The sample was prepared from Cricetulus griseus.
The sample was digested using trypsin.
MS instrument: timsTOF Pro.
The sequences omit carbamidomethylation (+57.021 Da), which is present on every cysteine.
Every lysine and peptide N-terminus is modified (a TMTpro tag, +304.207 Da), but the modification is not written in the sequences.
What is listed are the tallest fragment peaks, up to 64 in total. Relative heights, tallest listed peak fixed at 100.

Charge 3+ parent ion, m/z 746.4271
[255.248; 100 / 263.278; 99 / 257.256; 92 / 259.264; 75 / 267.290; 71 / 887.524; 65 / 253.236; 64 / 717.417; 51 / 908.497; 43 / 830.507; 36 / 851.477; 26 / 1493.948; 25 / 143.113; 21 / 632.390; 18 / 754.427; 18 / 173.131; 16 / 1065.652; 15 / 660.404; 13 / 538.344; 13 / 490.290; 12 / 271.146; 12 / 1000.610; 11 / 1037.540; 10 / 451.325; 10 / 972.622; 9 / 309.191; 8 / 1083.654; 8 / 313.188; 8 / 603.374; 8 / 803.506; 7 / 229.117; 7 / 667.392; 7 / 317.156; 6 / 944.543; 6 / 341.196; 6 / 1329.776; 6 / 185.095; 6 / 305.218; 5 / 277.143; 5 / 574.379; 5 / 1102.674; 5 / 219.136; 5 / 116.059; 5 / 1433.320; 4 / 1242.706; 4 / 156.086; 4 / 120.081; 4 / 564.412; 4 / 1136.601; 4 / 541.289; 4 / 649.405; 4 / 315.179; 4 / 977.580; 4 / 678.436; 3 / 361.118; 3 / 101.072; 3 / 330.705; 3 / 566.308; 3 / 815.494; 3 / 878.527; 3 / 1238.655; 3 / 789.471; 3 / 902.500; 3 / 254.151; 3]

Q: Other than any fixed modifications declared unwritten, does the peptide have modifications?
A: Nope.

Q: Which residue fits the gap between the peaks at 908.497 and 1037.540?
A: Peak-to-peak difference 129.043; matches glutamate (E), residue mass 129.043.

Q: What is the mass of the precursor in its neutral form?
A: The calculation (m/z − 1.00728) × 3 returns 2236.259 Da.

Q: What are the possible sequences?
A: GAGIGGLGITVEGPSESK - 0.99

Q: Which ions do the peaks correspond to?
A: 451.33 is y1, 490.29 is b3, 538.34 is y2, 603.37 is b4, 660.40 is b5, 667.39 is y3, 717.42 is b6, 754.43 is y4, 830.51 is b7, 851.48 is y5, 887.52 is b8, 908.50 is y6, 1000.61 is b9, 1037.54 is y7, 1083.65 is b10-H2O, 1136.60 is y8, 1329.78 is b12

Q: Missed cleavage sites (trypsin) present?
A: Count: 0.